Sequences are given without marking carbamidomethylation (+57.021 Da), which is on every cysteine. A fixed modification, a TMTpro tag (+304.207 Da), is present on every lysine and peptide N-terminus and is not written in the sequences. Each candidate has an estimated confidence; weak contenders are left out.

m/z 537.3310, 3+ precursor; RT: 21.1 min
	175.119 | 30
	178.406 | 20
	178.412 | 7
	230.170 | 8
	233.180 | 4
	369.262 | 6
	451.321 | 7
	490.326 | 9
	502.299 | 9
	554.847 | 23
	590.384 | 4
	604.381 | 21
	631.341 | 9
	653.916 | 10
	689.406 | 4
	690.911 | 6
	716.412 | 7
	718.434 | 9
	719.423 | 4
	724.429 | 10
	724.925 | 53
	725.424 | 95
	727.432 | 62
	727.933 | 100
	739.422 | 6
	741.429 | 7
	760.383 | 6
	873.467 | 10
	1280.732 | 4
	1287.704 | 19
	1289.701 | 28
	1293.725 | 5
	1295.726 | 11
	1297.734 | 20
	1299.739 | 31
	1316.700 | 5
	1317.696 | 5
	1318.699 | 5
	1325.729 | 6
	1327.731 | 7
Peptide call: KIEEVVER (99%)
Molecular formula: C59[13C]14H126N14[15N]4O21 | Precursor mass error: +1.0 ppm | Share of listed intensity explained: 20% | Bond coverage: 7 of 7 | Neutral mass: 1608.971 Da | Order not fixed by the main ion series: none
Fragment annotation: 175.119 (y1), 369.262 (b1^2), 490.326 (b3^2), 502.299 (y4), 554.847 (b4^2), 604.381 (b5^2), 631.341 (y5), 653.916 (b6^2), 718.434 (b7^2), 760.383 (y6), 873.467 (y7)

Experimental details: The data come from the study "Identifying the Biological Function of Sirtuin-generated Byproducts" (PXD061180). Sample from Homo sapiens. Cleaved with trypsin. MS2 spectra: HCD, acquired on Orbitrap Fusion Lumos.